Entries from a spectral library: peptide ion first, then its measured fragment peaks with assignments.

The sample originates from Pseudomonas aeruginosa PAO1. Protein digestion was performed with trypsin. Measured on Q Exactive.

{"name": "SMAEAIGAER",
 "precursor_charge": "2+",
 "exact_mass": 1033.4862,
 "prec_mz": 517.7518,
 "masses": [72.082,84.082,86.097,87.056,104.053,110.072,120.081,129.066,129.103,136.076,143.082,143.118,159.113,171.113,173.093,175.119,187.108,188.074,191.085,201.087,212.104,219.080,220.926,233.096,246.156,261.091,272.127,287.138,290.117,304.163,318.112,357.212,375.200,401.149,415.195,419.159,423.734,424.229,432.218,432.743,435.235,448.217,472.187,490.198,508.746,515.327,531.323,545.305,550.262,577.258,578.262,616.342,646.356,652.391,677.336,727.377,733.349,734.350,745.385,774.412,816.422,847.434,849.493,863.477],
 "heights": [8,10,28,5,25,2,6,2,22,2,100,5,24,5,11,30,16,7,99,20,5,68,5,21,10,11,15,2,23,5,7,3,7,5,3,6,5,3,65,3,5,3,5,3,5,2,13,48,6,6,6,65,14,3,2,5,6,16,41,22,87,13,3,5],
 "assignment": ["","","immonium L/I","","immonium M","","","internal GA","","","","internal IG-CO","","internal IG","internal AE-CO","y1","","","a2","internal AE","","b2","","","","","internal AEA","y2-NH3","b3","y2","","","y3","b4-H2O","y4-NH3","b4","","","y4","","","","b5-H2O","b5","p-H2O++","","","y5","","","","y6","","","","y7-H2O","","","y7","","y8","","",""]}
Confidence in the match: 99%

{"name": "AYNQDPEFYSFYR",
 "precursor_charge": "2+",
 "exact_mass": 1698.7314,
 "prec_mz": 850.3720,
 "masses": [129.102,132.076,136.075,175.118,192.286,207.113,210.025,226.083,235.107,243.109,278.112,340.157,341.109,358.136,505.543,572.282,735.352,882.416,1011.458,1108.507,1223.536,1351.611],
 "heights": [3,4,10,4,3,21,6,4,6,12,3,3,4,11,3,5,10,10,4,100,16,3],
 "assignment": ["","","immonium Y","y1","","a2","","","b2","internal NQ","internal YN","","","internal NQD","","y4","y5","y6","y7","y8","y9","y10"]}
Confidence in the match: 99%

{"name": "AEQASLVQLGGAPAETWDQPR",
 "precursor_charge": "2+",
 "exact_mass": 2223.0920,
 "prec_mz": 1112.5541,
 "masses": [175.119,186.087,200.102,201.087,210.025,254.150,258.108,269.124,272.172,287.136,311.135,329.145,341.220,343.196,349.152,355.197,371.229,382.211,383.195,400.182,400.230,469.203,482.262,487.215,494.228,499.288,511.251,515.257,554.295,564.273,572.301,582.288,600.302,681.358,699.367,701.346,802.385,809.416,827.424,829.460,830.454,922.504,923.495,931.411,940.508,1099.516,1125.583,1170.555,1227.580,1284.598,1285.900,1324.693,1325.696,1326.719,1397.674,1412.729,1463.765,1507.736,1508.719,1525.741,1624.809,1728.872,1737.886,1824.929],
 "heights": [4,3,3,4,13,5,4,2,20,3,3,19,2,3,2,2,4,8,9,8,37,11,4,9,2,2,7,3,3,2,2,28,16,16,12,4,18,5,5,4,4,3,2,3,17,88,3,16,34,100,4,4,17,4,45,4,4,3,21,54,30,3,4,8],
 "assignment": ["y1","internal GGA","internal QA","b2","","","internal EQ","internal QAS-H2O","y2","internal QAS","b3-H2O","b3","internal LVQ","","","","internal ASLV","","","b4","y3","b5-H2O","","b5","","","","y4","","","a6","b6-H2O","b6","b7-H2O","b7","","y6","b8-H2O","b8","","","b9-H2O","","","b9","y9","b12","y10","y11","y12","","","","","y13","","","y14-H2O","y14-NH3","y14","y15","","y16","y17"]}
Confidence in the match: 99%